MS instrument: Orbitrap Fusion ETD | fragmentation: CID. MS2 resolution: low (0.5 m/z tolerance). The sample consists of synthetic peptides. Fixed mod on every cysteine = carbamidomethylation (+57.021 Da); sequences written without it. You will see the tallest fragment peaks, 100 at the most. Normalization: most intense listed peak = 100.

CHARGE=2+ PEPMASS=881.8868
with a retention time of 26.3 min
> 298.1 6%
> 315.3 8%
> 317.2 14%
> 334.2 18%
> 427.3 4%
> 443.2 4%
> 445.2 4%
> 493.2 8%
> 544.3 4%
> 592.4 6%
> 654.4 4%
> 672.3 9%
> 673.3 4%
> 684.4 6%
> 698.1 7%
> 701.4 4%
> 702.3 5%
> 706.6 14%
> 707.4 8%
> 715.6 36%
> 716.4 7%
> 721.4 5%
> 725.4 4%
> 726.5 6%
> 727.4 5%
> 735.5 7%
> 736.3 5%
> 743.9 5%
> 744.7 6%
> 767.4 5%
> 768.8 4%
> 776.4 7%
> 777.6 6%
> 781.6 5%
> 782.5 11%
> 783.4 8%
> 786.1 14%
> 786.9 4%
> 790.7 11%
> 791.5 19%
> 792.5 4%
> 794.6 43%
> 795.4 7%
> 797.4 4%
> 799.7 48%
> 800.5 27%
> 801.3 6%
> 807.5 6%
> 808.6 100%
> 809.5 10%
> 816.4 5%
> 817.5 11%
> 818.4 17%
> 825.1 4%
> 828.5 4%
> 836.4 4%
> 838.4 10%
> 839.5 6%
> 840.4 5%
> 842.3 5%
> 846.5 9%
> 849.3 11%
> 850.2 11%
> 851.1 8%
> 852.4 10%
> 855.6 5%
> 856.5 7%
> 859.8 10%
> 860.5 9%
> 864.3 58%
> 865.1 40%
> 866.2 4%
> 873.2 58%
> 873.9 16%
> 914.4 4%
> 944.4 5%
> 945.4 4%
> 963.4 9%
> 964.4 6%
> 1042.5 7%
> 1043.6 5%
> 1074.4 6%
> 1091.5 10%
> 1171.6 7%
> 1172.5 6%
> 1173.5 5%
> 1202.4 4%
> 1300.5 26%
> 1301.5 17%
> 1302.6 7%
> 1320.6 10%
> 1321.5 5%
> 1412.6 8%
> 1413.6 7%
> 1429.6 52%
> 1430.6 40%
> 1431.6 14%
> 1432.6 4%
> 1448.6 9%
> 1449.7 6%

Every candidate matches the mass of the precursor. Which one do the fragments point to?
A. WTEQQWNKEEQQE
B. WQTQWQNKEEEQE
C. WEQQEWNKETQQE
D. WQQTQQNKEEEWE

It's D: WQQTQQNKEEEWE. Matched b and y fragment ions: 5 for A, 6 for B, 3 for C and 20 for D.

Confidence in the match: confident, 99%
Peak assignments:
  808.6 b12++
  873.2 precursor-H2O++
  1429.6 b11
  1430.6 b11 M+1
  715.6 b11++
  1300.5 b10
  334.2 y2
  1301.5 b10 M+1
  782.5 b6-H2O
  849.3 y6
  1091.5 y8
  1320.6 y10
  1448.6 y11
  963.4 y7
  672.3 b5
  315.3 b2
  1412.6 b11-NH3
  1171.6 b9
  1413.6 b11-NH3 M+1
  1042.5 b8
  964.4 y7 M+1
  592.4 y4
  1172.5 b9 M+1
  1449.7 y11 M+1
  1074.4 y8-NH3
  298.1 b2-NH3
  1043.6 b8 M+1
  721.4 y5
  1321.5 y10 M+1
  914.4 b7
  544.3 b4
  445.2 y3-H2O
  443.2 b3
  673.3 b5 M+1
  654.4 b5-H2O
  1202.4 y9-NH3